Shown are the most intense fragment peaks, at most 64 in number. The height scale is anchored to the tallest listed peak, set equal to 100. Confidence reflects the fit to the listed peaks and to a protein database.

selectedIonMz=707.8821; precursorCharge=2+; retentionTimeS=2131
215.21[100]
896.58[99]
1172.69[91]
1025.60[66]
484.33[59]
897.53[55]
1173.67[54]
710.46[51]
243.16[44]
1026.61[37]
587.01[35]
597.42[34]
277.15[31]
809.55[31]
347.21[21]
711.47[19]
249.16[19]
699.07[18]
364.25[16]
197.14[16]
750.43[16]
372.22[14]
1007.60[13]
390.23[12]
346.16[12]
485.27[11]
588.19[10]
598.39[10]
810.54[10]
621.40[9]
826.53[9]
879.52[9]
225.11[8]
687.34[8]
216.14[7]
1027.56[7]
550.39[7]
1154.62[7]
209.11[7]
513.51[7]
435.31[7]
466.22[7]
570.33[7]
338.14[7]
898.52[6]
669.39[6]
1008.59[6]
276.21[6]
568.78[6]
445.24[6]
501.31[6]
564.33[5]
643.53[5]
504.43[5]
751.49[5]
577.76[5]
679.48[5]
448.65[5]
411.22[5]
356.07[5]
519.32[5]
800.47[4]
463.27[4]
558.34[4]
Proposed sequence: EIFESVLLHAEK
Certainty: very strong, 99%
Modified residues: none
Elemental formula: C65H103N15O20
Calculated mass: 1413.7504 Da
Share of listed intensity explained: 78%
Backbone bonds with an ion: 10 of 11
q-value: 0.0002
Observed mass: 1413.750 Da
Fragment assignments: [(215.21, "a2"), (225.11, "b2-H2O"), (243.16, "b2"), (276.21, "y2"), (347.21, "y3"), (372.22, "b3-H2O"), (390.23, "b3"), (466.22, "y4-H2O"), (484.33, "y4"), (485.27, "y4+i"), (501.31, "b4-H2O"), (513.51, "y9²⁺"), (519.32, "b4"), (587.01, "y10²⁺"), (597.42, "y5"), (598.39, "y5+i"), (643.53, "y11²⁺"), (687.34, "b6-H2O"), (699.07, "parent-H2O²⁺"), (710.46, "y6"), (711.47, "y6+i"), (800.47, "b7-H2O"), (809.55, "y7"), (810.54, "y7+i"), (879.52, "y8-NH3"), (896.58, "y8"), (897.53, "y8+i"), (1007.60, "y9-H2O"), (1025.60, "y9"), (1026.61, "y9+i"), (1154.62, "y10-H2O"), (1172.69, "y10"), (1173.67, "y10+i")]

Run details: Recorded for this sample: organism: enrichment culture (Acetobacterium wieringae and Comamonas sp.); material: cells; medium: H2/bicarbonate minimal medium; treatment: isoprene; time: 10 days. Proteins were subjected to digestion with trypsin. Acquired on Orbitrap Fusion Lumos with HCD. Fragments were measured at unit resolution, so match them within 0.5 m/z.